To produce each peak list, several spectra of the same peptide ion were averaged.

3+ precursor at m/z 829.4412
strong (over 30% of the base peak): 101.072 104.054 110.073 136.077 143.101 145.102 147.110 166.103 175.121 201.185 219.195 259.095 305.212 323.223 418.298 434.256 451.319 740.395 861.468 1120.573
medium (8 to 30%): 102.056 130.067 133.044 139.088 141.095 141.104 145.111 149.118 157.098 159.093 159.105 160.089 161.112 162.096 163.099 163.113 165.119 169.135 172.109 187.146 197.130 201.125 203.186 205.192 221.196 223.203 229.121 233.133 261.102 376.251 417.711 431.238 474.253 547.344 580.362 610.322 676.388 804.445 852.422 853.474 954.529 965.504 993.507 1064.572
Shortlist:
  (itraq8)-EIEQGMQVEALTLC(cam)EK(itraq8), probability 99%
Calculated mass: 2485.3018 Da; Backbone bonds with an ion: 11 of 15
Fragment ions: 101.072 immonium Q, 102.056 immonium E, 104.054 immonium M, 133.044 immonium C(cam), 305.212 cleaved tag, 434.256 b1, 451.319 y1, 547.344 b2, 580.362 y2, 676.388 b3, 740.395 y3, 804.445 b4, 853.474 y4, 861.468 b5, 954.529 y5, 1120.573 b7

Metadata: The biological source of the sample is Escherichia coli. Fragmentation = HCD.